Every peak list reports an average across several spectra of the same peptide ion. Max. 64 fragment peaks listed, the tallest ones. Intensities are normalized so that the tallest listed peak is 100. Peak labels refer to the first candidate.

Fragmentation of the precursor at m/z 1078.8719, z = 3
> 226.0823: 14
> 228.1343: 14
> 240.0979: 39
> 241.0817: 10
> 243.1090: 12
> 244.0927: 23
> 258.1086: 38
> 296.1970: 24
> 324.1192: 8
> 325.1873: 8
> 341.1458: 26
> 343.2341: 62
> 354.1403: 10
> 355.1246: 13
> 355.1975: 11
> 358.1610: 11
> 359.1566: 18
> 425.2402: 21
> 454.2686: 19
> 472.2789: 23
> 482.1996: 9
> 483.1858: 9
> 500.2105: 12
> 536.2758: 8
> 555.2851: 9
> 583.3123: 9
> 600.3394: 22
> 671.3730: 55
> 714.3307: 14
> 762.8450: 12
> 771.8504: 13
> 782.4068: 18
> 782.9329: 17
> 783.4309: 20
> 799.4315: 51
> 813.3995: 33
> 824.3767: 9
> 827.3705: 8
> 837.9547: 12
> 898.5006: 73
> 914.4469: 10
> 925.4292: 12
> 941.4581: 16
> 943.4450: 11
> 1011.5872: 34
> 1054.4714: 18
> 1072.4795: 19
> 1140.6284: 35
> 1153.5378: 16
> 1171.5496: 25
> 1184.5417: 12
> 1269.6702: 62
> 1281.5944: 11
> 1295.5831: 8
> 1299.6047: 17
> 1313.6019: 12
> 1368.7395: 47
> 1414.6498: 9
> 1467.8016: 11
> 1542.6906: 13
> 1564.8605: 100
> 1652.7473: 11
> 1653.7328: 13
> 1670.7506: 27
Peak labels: 226.0823 -> internal NE-H2O, 228.1343 -> internal VQ, 240.0979 -> b2-H2O+, 241.0817 -> b2-NH3+, 243.1090 -> internal QN, 244.0927 -> internal NE, 258.1086 -> b2+, 296.1970 -> internal PVV, 325.1873 -> internal QPV, 341.1458 -> b3-H2O+, 343.2341 -> y3+, 355.1975 -> internal PEK, 358.1610 -> internal VEE, 359.1566 -> b3+, 425.2402 -> internal PVVE, 454.2686 -> y4-H2O+, 472.2789 -> y4+, 500.2105 -> internal QNEQ, 583.3123 -> y5-NH3+, 600.3394 -> y5+, 671.3730 -> y6+, 714.3307 -> internal PEKETE, 762.8450 -> b13-H2O++, 771.8504 -> b13++, 782.4068 -> y7-NH3+, 782.9329 -> y14++, 783.4309 -> y14++ 13C, 799.4315 -> y7+, 824.3767 -> b7-H2O+, 827.3705 -> b14-NH3++, 837.9547 -> y15-H2O++, 898.5006 -> y8+, 925.4292 -> b8-H2O+, 943.4450 -> b8+, 1011.5872 -> y9+, 1054.4714 -> b9-H2O+, 1072.4795 -> b9+, 1140.6284 -> y10+, 1153.5378 -> b10-H2O+, 1171.5496 -> b10+, 1269.6702 -> y11+, 1281.5944 -> b11-H2O+, 1299.6047 -> b11+, 1368.7395 -> y12+, 1467.8016 -> y13+, 1542.6906 -> b13+, 1564.8605 -> y14+, 1652.7473 -> b14-H2O+, 1653.7328 -> b14-NH3+, 1670.7506 -> b14+
Matches:
1. EQTPEKETEVQNEQPVVEEIVQAQEPVK (99%)
Modifications: none | Elemental formula: C138H224N36O53 | Monoisotopic mass: 3233.5939 Da | Matched intensity: 88% | Bonds covered: 19 of 27 | Order taken from the database: E1-Q2, P4-T8, N12-E13, P26-K28

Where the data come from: The biological source of the sample is Escherichia coli. Fragment ions were generated by HCD.